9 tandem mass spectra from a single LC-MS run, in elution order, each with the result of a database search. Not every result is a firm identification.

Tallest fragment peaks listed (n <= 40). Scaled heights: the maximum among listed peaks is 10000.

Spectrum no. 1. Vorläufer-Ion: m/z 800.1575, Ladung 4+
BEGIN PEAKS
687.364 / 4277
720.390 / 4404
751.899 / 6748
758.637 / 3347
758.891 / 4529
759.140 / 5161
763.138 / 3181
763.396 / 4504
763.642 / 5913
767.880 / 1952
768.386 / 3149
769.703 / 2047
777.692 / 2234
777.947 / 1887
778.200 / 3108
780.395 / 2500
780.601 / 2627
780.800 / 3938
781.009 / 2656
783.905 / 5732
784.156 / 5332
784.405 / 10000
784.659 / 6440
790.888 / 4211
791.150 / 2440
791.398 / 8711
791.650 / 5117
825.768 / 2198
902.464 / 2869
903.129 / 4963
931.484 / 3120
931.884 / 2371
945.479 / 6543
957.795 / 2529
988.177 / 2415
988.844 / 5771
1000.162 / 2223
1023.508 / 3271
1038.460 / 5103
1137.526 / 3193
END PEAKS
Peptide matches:
1. KAKLALKEGSRDSADKDM[Oxidation]VVSTQTEEKSE with an M+1 precursor (prob. 0.60)
2. QEQQPHMRRPRQQYQQRKRYQGDR (prob. 0.10)
3. anything else (prob. 0.30)
More than one peptide fits the precursor and some of the fragments.
Fragment assignments (first sequence): b19+++ 687.364; b20+++ 720.390; y28++++ 767.880; precursor-CH4SO++++ 783.905; precursor-CH4SO++++ isotope 784.156; precursor-CH4SO++++ 2nd isotope 784.405; precursor-CH4SO++++ 3rd isotope 784.659; b23+++ 825.768; b25+++ 902.464; b26+++ 945.479; b27+++ 988.177; y28+++ 1023.508; y9 1038.460; y10 1137.526

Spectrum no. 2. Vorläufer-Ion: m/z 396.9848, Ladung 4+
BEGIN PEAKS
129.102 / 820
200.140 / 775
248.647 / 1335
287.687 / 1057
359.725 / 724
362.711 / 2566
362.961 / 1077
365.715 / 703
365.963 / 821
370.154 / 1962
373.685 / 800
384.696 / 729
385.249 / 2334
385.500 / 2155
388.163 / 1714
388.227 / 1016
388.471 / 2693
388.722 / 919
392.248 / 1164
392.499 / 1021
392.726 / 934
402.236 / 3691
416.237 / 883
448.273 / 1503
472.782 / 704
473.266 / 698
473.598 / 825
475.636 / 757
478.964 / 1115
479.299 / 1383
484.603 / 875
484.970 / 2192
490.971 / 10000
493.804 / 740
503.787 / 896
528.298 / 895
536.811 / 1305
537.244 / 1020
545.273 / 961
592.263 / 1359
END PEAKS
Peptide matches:
1. KRLDQIQESARKL (prob. 0.85)
2. anything else (prob. 0.15)
Fragment assignments: y3-NH3++ 200.140; b4-NH3++ 248.647; y5++ 287.687; precursor-NH3++++ 392.726; y7++ 416.237; y8++ 472.782; y9-NH3++ 528.298; y9++ 536.811

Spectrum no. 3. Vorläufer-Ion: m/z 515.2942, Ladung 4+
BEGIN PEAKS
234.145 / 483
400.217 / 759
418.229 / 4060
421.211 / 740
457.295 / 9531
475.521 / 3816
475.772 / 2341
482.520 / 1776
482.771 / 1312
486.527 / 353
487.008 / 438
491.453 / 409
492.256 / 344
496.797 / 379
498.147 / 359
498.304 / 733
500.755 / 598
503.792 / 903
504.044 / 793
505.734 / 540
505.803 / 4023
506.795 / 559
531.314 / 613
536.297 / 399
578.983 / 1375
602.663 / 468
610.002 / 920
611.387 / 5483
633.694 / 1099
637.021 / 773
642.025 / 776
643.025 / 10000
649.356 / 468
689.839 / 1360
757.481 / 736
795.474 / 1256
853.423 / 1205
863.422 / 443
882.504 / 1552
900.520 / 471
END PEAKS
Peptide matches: no peptide assigned

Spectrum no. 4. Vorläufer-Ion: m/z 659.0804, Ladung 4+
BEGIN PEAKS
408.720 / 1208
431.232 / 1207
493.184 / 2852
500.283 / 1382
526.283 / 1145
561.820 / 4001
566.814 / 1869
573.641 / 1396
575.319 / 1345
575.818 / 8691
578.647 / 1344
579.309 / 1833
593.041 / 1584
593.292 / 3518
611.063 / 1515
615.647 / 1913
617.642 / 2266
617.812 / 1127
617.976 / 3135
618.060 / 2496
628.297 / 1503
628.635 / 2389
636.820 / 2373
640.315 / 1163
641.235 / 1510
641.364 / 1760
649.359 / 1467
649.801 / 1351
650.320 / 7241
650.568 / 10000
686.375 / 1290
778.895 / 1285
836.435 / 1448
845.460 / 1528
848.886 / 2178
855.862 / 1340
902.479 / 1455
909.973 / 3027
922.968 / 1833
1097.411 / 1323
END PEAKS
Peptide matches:
1. RARVPGIEYDN[Deamidated]GLNNNYHQRVF (prob. 0.55)
2. anything else (prob. 0.45)
Fragment assignments: b10++ 579.309; b11-NH3++ 628.297; b11++ 636.820; y5 686.375; b14++ 778.895

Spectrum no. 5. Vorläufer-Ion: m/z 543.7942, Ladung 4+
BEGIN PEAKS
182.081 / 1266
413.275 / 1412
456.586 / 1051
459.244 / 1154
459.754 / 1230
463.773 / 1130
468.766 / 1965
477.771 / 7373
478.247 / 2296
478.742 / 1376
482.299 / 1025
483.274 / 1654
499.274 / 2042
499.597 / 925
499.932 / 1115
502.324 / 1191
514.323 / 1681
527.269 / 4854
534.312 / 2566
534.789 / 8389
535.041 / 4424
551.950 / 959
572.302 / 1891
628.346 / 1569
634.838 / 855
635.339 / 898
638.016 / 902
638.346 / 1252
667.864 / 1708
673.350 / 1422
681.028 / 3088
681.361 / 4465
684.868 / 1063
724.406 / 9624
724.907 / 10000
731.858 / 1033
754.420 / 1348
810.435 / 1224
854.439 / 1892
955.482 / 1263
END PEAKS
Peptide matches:
1. QAARHAAVDRAAAATRTHAAR (prob. 0.30)
2. anything else (prob. 0.70)
Fragment assignments: y13+++ 456.586; y9-H2O++ 468.766; y9++ 477.771; b6 635.339; y14-H2O++ 724.907; b19-NH3++ 955.482

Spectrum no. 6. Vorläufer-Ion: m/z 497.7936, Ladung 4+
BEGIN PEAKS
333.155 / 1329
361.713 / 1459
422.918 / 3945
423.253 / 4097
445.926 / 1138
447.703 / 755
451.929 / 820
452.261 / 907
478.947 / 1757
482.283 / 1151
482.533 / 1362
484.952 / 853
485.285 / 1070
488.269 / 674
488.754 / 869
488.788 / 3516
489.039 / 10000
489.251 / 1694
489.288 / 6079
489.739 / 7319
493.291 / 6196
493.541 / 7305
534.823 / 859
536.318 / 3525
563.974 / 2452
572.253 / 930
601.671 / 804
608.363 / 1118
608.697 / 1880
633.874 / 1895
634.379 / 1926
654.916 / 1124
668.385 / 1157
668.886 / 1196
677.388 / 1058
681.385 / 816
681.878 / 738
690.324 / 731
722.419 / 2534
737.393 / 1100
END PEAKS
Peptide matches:
1. KKVQDKLIDPTSVTRLF (prob. 0.80)
2. anything else (prob. 0.20)
Fragment assignments: y6++ 361.713; b11+++ 422.918; b11+++ isotope 423.253; b12+++ 451.929; b12+++ isotope 452.261; b13+++ 484.952; b13+++ isotope 485.285; precursor-H2O++++ 493.291; precursor-NH3++++ 493.541; b9++ 534.823; y4 536.318; b16+++ 608.363; b16+++ isotope 608.697; b11++ 633.874; b11++ isotope 634.379; b12-H2O++ 668.385; b12-H2O++ isotope 668.886; b12++ 677.388; y6 722.419

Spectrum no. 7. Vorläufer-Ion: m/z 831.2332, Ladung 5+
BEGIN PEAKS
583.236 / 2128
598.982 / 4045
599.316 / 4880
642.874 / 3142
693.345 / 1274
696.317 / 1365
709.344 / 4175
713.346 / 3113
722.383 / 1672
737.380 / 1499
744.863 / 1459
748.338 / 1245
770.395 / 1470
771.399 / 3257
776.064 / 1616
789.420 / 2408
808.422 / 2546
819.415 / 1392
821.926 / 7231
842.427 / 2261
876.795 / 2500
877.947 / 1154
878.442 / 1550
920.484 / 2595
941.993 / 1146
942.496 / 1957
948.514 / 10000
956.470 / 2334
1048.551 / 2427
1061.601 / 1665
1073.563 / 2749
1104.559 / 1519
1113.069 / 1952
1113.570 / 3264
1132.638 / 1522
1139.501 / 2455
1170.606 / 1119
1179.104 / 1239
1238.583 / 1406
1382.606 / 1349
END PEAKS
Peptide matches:
1. AAARAAKAAARRGAEGEADQLEFPDEVDVPLETPARVRF with an M+1 precursor (prob. 0.60)
2. anything else (prob. 0.40)
Fragment assignments: b19+++ 598.982; b19+++ isotope 599.316; y11++ 642.874; b22+++ 722.383; b23+++ 771.399; y16++ 920.484; b28+++ 956.470; y20-NH3++ 1170.606; y20++ 1179.104

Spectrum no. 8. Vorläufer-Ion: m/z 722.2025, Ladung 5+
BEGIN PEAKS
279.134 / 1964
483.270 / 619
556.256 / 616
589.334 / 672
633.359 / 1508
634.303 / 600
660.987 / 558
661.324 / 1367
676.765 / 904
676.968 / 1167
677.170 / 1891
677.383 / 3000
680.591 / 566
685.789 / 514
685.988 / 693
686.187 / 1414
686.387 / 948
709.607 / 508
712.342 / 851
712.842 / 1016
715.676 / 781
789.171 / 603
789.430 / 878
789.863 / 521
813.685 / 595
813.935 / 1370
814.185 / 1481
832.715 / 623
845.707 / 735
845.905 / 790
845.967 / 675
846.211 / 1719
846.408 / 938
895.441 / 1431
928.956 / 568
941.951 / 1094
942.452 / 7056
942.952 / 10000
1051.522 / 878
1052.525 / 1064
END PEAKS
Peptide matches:
1. IIKVLAKSM[Oxidation]DTSLAPDKVELATISRDAASGKVVY with an M+1 precursor (prob. 0.60)
2. anything else (prob. 0.40)
Fragment assignments: y12++ 633.359; y32^5 676.765; y32^5 isotope 676.968; y32^5 2nd isotope 677.170

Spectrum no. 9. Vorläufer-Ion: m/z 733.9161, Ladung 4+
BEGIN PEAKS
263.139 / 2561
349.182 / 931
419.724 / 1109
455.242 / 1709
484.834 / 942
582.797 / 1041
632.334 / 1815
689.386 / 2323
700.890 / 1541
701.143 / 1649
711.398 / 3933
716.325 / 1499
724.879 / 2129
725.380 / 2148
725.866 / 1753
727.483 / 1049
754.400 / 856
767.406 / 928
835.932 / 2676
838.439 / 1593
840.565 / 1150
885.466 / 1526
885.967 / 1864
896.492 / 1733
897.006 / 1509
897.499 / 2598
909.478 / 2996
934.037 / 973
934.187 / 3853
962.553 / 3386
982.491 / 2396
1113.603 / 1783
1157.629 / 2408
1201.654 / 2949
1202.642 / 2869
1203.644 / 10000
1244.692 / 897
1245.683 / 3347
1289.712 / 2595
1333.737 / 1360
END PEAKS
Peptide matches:
1. RPVVEDAAAVGEELGRAQDKLGRVVALL with an M+1 precursor (prob. 0.90)
Fragment assignments: b8++ 419.724; b9++ 455.242; y9++ 484.834; y7 727.483; b7 767.406; b8 838.439; y8 840.565; b26+++ 896.492; b9 909.478; y17++ 934.037; b27+++ 934.187; y18++ 962.553; b19++ 982.491

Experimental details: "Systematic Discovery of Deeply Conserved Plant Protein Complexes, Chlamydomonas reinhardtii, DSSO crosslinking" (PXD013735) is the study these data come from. Sample source (organism): Chlamydomonas reinhardtii. Sample conditions: run type: fraction series; strain: UTEX 90; material: whole-cell native extract; treatment: DSSO crosslinking (0.5 mM, 1 hour); extract: size exclusion chromatography fraction of native extract; fraction: SEC fraction 16. Protein digestion was performed with chymotrypsin. Fragmentation was carried out by CID, with Orbitrap Fusion Lumos as the instrument.